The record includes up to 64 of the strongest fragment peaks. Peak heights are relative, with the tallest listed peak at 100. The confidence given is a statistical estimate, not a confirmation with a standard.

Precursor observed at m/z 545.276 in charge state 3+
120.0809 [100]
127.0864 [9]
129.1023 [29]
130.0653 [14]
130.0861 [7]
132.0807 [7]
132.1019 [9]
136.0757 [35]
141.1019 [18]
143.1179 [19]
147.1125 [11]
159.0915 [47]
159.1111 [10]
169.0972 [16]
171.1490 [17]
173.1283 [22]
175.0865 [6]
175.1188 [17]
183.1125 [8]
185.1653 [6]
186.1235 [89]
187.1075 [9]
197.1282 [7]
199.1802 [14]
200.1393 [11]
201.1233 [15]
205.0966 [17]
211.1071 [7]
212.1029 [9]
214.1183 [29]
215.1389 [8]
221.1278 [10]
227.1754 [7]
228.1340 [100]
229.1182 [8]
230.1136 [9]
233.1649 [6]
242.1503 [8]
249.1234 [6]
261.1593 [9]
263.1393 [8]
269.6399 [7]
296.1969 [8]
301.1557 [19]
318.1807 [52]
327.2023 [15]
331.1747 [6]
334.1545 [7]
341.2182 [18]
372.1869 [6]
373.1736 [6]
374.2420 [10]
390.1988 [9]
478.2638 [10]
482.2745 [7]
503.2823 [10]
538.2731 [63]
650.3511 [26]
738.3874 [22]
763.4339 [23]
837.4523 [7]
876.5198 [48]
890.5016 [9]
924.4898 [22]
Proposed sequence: AGTFFWSVSIPHER
Estimated confidence: highly likely, 90%
Also possible: none found
Formula: C77H108N20O20 | Calculated mass: 1632.8049 Da | Cleavages seen: 6 of 13
Matched peaks:
Imm-F 120.0809
y4 538.2731
Imm-W 159.0915
y8 924.4898
y6 738.3874
y1 175.1188
b3 230.1136
b3-H2O 212.1029
y7 837.4523
y4++ 269.6399

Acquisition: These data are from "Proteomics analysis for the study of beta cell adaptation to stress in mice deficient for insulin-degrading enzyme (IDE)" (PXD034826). Sample from Mus musculus. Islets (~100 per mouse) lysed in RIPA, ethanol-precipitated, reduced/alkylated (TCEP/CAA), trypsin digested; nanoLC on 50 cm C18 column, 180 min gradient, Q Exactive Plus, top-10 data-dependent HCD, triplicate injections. Sample conditions: strain: NOD; material: pancreatic islets. The protease here was trypsin. Processing: isotope clusters collapsed and converted to charge 1; other peaks left as measured.